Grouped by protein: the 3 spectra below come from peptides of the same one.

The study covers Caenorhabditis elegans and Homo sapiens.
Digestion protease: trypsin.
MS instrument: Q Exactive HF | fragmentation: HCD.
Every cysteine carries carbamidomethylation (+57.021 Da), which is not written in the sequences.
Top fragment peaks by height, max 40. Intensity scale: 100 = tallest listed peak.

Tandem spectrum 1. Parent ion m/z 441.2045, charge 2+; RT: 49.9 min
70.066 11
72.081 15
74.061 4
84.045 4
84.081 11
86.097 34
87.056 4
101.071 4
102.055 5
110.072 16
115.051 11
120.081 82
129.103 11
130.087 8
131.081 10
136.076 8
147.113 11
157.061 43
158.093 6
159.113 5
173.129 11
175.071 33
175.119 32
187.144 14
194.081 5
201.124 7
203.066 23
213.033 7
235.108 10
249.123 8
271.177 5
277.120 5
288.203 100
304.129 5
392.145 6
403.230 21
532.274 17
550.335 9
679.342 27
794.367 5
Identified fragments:
| m/z | ion |
|---|---|
| 175.119 | y1 |
| 288.203 | y2 |
| 403.230 | y3 |
| 532.274 | y4 |
| 679.342 | y5 |
| 794.367 | y6 |
| 203.066 | b2 |
| 158.093 | y1-NH3 |
| 271.177 | y2-NH3 |
| 175.071 | a2 |
| 249.123 | int. FE-CO |
| 277.120 | int. FE |
| 392.145 | int. DFE |
| 84.045 | imm E-H2O |
| 86.097 | imm L/I |
| 102.055 | imm E |
| 120.081 | imm F |
Assignment: SDFEDIR
Estimated probability: 0.99
Runners-up: n/a

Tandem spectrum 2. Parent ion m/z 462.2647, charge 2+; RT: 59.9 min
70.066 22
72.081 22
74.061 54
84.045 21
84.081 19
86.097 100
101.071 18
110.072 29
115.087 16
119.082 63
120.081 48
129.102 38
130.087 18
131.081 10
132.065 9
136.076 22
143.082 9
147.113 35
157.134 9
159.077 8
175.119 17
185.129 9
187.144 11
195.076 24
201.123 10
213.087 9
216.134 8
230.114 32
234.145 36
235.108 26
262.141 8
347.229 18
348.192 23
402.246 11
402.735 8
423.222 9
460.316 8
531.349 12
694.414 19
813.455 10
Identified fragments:
| m/z | ion |
|---|---|
| 147.113 | y1 |
| 234.145 | y2 |
| 347.229 | y3 |
| 460.316 | y4 |
| 531.349 | y5 |
| 694.414 | y6 |
| 230.114 | b2 |
| 129.102 | y1-H2O |
| 130.087 | y1-NH3 |
| 216.134 | y2-H2O |
| 402.735 | y7-H2O^2+ |
| 213.087 | b2-NH3 |
| 74.061 | a1 |
| 157.134 | int. AL-CO |
| 185.129 | int. AL |
| 201.123 | int. LS |
| 235.108 | int. YA |
| 348.192 | int. YAL |
| 84.045 | imm Q-NH3 |
| 84.081 | imm K-NH3 |
| 86.097 | imm L/I |
| 101.071 | imm Q |
| 136.076 | imm Y |
Assignment: TQYALLSK
Estimated probability: 0.99
Runners-up: n/a

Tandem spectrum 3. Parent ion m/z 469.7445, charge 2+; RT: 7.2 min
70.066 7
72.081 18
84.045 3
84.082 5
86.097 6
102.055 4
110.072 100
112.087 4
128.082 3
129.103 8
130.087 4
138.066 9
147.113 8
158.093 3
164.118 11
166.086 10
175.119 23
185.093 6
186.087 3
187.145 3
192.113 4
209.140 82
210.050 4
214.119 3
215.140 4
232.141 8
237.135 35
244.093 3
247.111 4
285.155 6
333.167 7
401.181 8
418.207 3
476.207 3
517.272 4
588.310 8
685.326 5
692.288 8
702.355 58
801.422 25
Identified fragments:
| m/z | ion |
|---|---|
| 175.119 | y1 |
| 418.207 | y3 |
| 517.272 | y4 |
| 588.310 | y5 |
| 702.355 | y6 |
| 801.422 | y7 |
| 237.135 | b2 |
| 158.093 | y1-NH3 |
| 401.181 | y3-NH3 |
| 685.326 | y6-NH3 |
| 333.167 | b3-H2O |
| 209.140 | a2 |
| 186.087 | int. NA |
| 214.119 | int. VN |
| 244.093 | int. NE |
| 285.155 | int. VNA |
| 72.081 | imm V |
| 84.045 | imm E-H2O |
| 102.055 | imm E |
| 110.072 | imm H |
| 112.087 | imm R-NH3 |
Assignment: HVNAVNER
Estimated probability: 0.99
Runners-up: n/a

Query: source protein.
Glutamate carboxypeptidase 2 homolog (gcp-2.1, P91406, Caenorhabditis elegans).

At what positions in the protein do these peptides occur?
SDFEDIR (634-640), TQYALLSK (641-648), HVNAVNER (680-687).

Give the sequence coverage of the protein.
3% of the protein: 23 of 770 residues.